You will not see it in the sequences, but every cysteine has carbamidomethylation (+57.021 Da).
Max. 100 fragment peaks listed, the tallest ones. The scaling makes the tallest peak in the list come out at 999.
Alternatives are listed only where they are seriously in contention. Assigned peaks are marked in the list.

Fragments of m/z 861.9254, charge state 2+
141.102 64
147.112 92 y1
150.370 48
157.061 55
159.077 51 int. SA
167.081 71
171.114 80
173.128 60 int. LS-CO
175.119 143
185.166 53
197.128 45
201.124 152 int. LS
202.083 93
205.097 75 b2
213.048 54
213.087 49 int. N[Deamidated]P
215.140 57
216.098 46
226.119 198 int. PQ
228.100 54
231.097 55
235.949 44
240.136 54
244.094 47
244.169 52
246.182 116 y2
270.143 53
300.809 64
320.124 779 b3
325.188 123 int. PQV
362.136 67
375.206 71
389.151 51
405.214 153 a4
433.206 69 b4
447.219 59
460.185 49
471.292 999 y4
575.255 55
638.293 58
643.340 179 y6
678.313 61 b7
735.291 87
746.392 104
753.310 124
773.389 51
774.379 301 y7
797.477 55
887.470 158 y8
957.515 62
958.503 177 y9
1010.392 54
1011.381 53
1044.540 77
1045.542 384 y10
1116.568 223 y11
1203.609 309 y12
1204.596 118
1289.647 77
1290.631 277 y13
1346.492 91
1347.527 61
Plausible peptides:
#1 FGDLSSASAIMGN[Deamidated]PQVK: confident
Modifications: deamidation on N13
Formula: C74H119N19O26S
Calculated mass: 1721.8294 Da
Precursor error: +4.0 ppm
Matched intensity: 65%
Protein match: Hemoglobin subunit beta-2 (P11517)
Residues: 46-62
Species: Rattus norvegicus
Precursor neutral mass: 1721.836 Da
Order taken from the database: F1-G2, G12-N13, P14-Q15

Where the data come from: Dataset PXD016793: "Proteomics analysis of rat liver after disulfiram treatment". Source species: Rattus norvegicus. Sample details: strain: Sprague-Dawley; material: liver; treatment: none (standard diet alone); dose: 0 mg/kg body weight; medium: standard diet; time: 12 weeks. Digested with trypsin. Instrument: Q Exactive, HCD.